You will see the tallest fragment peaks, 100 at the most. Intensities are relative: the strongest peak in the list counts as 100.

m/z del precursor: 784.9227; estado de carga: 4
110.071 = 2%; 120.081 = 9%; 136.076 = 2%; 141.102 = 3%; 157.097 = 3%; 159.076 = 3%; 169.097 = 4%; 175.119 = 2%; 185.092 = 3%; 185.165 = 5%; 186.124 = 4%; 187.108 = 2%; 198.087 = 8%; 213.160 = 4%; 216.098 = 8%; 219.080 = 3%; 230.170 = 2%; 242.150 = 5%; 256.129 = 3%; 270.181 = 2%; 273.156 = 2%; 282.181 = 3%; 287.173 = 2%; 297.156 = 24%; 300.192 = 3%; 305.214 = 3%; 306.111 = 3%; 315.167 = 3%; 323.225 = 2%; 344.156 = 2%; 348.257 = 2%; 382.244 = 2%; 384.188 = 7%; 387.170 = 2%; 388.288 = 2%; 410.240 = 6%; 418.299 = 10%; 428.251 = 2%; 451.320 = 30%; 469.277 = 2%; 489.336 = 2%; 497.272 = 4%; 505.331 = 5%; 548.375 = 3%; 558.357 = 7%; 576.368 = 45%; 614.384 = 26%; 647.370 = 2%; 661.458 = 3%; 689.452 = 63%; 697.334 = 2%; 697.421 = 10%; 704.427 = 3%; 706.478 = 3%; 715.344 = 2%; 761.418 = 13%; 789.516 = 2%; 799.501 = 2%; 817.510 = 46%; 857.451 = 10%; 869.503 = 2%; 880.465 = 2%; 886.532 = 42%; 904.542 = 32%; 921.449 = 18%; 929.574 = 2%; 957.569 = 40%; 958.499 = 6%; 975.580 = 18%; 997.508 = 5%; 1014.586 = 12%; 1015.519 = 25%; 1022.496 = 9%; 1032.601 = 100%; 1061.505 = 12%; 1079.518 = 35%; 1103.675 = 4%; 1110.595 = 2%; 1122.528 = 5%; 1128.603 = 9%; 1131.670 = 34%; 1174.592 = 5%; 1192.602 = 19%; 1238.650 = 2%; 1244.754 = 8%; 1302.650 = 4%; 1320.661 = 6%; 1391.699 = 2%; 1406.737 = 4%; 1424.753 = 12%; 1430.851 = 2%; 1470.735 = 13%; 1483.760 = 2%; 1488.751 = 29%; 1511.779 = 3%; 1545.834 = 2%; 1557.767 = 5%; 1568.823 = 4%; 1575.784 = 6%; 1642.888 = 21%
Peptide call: [+304.2071]-ISALQSAGVIVSMSPAQLGTC[+57.0215]M[+15.9949]YK[+304.2071] (prob. 99%)
Mods: a TMTpro tag on the N-terminus, carbamidomethylation on C21, oxidation on M22 and a TMTpro tag on K24 | Calculated monoisotopic mass: 3135.6627 Da | Intensity explained: 89% | Bonds covered: 22 of 23 | Protein: Succinate--CoA ligase [ADP/GDP-forming] subunit alpha, mitochondrial (Suclg1, P13086) | Position in protein: 315-338 | Species: Rattus norvegicus | Precursor neutral mass: 3135.662 Da
Interpreted peaks: imm. Y (136.076); internal-PA-CO (141.102); internal-GV (157.097); internal-SA (159.076); internal-PA (169.097); internal-SP (185.092); internal-VI-CO (185.165); internal-VS (187.108); internal-QS-H2O (198.087); internal-VI (213.160); internal-QS (216.098); internal-SM (219.080); internal-LQ (242.150); internal-SPA (256.129); internal-GVI (270.181); internal-IVS-H2O (282.181); internal-PAQ (297.156); internal-IVS (300.192); whole tag (305.214); internal-SMS (306.111); internal-SAGV (315.167); internal-QSAG (344.156); internal-SPAQ (384.188); internal-MSPA (387.170); internal-PAQL (410.240); b(1) (418.299); y(1) (451.320); b(2) (505.331); a(3) (548.375); b(3)-H2O (558.357); b(3) (576.368); y(2) (614.384); a(4) (661.458); b(4) (689.452); y(3)-CH4SO (697.421); y(3) (761.418); a(5) (789.516); b(5)-H2O (799.501); b(5) (817.510); y(4)-CH4SO (857.451); b(6)-H2O (886.532); b(6) (904.542); y(4) (921.449); b(7)-H2O (957.569); y(5)-CH4SO (958.499); b(7) (975.580); b(8)-H2O (1014.586); y(6)-CH4SO (1015.519); y(5) (1022.496); b(8) (1032.601); y(6)-H2O (1061.505); y(6) (1079.518); a(9) (1103.675); y(7)-CH4SO (1128.603); b(9) (1131.670); y(7)-H2O (1174.592); y(7) (1192.602); b(10) (1244.754); y(8)-H2O (1302.650); y(8) (1320.661); y(9) (1391.699); y(10)-CH4SO (1424.753); b(12) (1430.851); y(10)-H2O (1470.735); y(10) (1488.751); y(11)-CH4SO (1511.779); y(11)-H2O (1557.767); y(11) (1575.784)

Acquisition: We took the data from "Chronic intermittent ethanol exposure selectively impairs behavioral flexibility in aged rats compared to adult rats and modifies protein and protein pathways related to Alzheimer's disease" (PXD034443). The material is from Rattus norvegicus. Proteolysis was carried out with trypsin. Instrument used: Q Exactive HF.